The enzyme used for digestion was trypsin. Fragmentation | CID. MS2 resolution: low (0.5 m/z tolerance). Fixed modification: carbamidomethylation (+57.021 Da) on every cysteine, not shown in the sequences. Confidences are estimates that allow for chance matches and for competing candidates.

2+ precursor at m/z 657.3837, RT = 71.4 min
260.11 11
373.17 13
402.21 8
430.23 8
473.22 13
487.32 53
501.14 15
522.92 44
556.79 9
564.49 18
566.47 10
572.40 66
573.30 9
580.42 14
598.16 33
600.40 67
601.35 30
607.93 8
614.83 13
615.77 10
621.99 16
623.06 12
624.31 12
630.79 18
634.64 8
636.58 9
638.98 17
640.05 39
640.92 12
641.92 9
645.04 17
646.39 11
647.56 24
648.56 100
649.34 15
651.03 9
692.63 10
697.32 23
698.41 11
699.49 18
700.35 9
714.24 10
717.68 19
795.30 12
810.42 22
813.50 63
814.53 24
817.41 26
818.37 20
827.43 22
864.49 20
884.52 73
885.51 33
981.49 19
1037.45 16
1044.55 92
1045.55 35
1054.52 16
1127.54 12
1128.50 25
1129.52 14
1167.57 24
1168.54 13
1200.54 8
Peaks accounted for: y2 at 260.11; y3 at 373.17; a4 at 402.21; b4 at 430.23; a5 at 473.22; y4 at 487.32; b5 at 501.14; y9++ at 522.92; y10++ at 572.40; y5 at 600.40; y5 iso1 at 601.35; parent-H2O++ at 648.56; b7-NH3 at 697.32; b7-NH3 iso1 at 698.41; y6 at 699.49; y6 iso1 at 700.35; b7 at 714.24; b8-NH3 at 810.42; y7 at 813.50; y7 iso1 at 814.53; b8 at 827.43; y8 at 884.52; y8 iso1 at 885.51; b10-NH3 at 1037.45; y9 at 1044.55; y9 iso1 at 1045.55; b10 at 1054.52; b11 at 1167.57; b11 iso1 at 1168.54; y11 at 1200.54
Potential peptides:
1. LGVCANVLNLLK, probability 99%
Precursor error: -0.6 ppm | Share of listed intensity explained: 64% | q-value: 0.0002 | Measured neutral mass: 1312.753 Da | Order not shown by the fragments: none